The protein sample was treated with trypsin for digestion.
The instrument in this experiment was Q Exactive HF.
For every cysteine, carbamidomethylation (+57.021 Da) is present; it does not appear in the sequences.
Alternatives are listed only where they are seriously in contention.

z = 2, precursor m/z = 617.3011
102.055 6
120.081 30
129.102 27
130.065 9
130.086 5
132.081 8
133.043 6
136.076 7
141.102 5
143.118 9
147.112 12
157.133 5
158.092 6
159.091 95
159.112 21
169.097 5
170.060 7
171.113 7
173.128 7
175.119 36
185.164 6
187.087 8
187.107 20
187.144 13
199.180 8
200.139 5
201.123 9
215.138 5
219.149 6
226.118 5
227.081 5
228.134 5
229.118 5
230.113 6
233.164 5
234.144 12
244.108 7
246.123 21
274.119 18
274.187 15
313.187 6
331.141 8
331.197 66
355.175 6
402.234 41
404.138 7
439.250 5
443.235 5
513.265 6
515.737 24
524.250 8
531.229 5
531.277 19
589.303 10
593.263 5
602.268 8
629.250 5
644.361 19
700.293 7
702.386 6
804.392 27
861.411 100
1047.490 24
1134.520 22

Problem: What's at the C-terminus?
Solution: Lysine, K.

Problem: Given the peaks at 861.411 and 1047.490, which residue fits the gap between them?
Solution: It works out to 186.079, which fits tryptophan (W) (residue mass 186.079).

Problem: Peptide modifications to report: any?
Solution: No, none.

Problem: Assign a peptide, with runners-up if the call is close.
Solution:
- VSWGCIEAPSK (confidence 99%)

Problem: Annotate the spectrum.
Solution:
E immonium 102.055
y1-H2O 129.102
y1-NH3 130.086
C(cam) immonium 133.043
y1 147.112
W immonium 159.091
a2 159.112
b2-H2O 169.097
b2 187.107
y2 234.144
internal WG 244.108
internal SW-CO 246.123
internal SW 274.119
y3-H2O 313.187
internal SWG 331.141
y3 331.197
b3-H2O 355.175
y4 402.234
internal WGC 404.138
y5-H2O 513.265
y9-NH3++ 515.737
y9++ 524.250
y5 531.277
y6 644.361
y7 804.392
y8 861.411
y9 1047.490
y10 1134.520

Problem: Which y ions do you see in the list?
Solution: y1, y2, y3, y4, y5, y6, y7, y8, y9 and y10.

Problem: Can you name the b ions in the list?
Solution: b2.

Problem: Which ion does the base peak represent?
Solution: Ion y8 is the peak at m/z 861.411: the last 8 residues (GCIEAPSK), charge 1+.